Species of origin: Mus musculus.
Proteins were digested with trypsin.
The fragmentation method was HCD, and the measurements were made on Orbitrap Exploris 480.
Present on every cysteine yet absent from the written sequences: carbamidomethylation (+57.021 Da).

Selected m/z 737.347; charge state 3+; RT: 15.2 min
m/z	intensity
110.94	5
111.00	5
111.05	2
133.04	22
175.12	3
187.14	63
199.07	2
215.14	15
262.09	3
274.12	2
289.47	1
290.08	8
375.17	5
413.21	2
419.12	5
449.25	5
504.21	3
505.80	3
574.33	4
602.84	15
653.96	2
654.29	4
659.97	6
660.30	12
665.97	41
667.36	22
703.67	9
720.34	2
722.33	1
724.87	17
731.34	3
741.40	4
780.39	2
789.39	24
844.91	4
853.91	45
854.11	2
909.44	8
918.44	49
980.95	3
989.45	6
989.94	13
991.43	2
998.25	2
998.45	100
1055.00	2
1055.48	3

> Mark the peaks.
{"175.12": "y1", "741.40": "y7", "449.25": "y8++", "505.80": "y9++", "574.33": "y10++", "602.84": "y11++", "667.36": "y12++", "724.87": "y13++", "789.39": "y14++", "853.91": "y15++", "918.44": "y16++", "998.45": "y17++", "665.97": "y17+++", "1055.00": "y18++", "703.67": "y18+++", "215.14": "b2", "375.17": "b3", "504.21": "b4", "780.39": "y14-H2O++", "844.91": "y15-H2O++", "909.44": "y16-H2O++", "989.45": "y17-H2O++", "989.94": "y17-NH3++", "187.14": "a2", "731.34": "prec-H2O+++", "262.09": "internal-CE-CO", "274.12": "internal-LC", "290.08": "internal-CE", "419.12": "internal-CEE", "133.04": "C(cam) immonium"}

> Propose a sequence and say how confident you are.
1) TLCEEEDEGHIRPQQAAAR (confidence 99%)